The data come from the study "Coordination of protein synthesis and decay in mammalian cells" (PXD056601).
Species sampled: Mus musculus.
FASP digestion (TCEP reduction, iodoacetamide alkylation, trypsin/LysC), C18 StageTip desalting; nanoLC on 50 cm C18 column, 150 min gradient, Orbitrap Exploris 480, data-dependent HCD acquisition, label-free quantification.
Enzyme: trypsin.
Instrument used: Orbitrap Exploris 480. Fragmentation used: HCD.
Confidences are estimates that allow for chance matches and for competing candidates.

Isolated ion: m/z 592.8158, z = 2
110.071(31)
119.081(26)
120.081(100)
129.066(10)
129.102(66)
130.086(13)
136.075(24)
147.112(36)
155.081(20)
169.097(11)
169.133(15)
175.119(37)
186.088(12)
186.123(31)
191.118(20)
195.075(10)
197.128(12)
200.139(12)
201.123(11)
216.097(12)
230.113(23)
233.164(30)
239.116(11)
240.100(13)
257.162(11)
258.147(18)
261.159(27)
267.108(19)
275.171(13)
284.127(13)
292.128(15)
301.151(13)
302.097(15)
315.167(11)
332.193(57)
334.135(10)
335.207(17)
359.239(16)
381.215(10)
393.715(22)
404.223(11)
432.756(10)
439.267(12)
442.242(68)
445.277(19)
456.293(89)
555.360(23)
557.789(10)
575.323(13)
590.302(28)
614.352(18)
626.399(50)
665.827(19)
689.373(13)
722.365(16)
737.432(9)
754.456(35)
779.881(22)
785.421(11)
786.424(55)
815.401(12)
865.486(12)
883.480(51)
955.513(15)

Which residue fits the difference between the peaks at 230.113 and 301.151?
Measured gap 71.038 versus residue mass 71.037: a match to alanine (A).

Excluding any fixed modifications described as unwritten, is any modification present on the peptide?
No, there is none to report.

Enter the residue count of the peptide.
Its length is 10 residues.

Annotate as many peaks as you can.
147.112 y_1
381.215 y_3
785.421 y_6
955.513 y_8
230.113 b_2
301.151 b_3
129.102 y_1-H2O
130.086 y_1-NH3
200.139 y_2-H2O
201.123 y_2-NH3
284.127 b_3-NH3
786.424 b_7-H2O
136.075 imm(Y)

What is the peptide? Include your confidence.
TQAVYQIYAK
Confidence: 0.95

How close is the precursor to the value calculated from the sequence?
The expected m/z is 592.8191, making the error -5.6 ppm.

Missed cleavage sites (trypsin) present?
There are none.

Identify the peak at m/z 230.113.
mz=230.113; ion=b_2; description=the first 2 residues (TQ), charge 1+